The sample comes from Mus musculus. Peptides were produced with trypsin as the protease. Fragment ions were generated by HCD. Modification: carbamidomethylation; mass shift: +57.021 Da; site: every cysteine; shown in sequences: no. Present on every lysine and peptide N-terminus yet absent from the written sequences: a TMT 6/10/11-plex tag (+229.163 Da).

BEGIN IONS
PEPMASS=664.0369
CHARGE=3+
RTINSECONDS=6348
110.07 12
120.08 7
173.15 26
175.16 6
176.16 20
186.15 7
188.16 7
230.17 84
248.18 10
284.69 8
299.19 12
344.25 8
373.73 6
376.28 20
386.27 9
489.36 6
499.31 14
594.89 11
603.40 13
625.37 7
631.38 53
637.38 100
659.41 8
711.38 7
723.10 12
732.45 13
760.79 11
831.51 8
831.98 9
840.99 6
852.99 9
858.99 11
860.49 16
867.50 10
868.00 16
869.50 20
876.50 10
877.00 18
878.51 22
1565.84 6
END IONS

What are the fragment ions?
120.08 (imm(F)); 230.17 (tag ion); 376.28 (y1+); 489.36 (y2+); 594.89 (y6++); 603.40 (y3+); 631.38 (precursor-H3PO4+++); 659.41 (y7++); 732.45 (y4+); 831.51 (y5+)

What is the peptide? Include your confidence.
S(+79.97)FEEKVENLK
Assignment confidence: high, 99%

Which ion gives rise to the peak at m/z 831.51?
The peak at m/z 831.51 belongs to y5+, i.e. the last 5 residues (VENLK), charge 1+.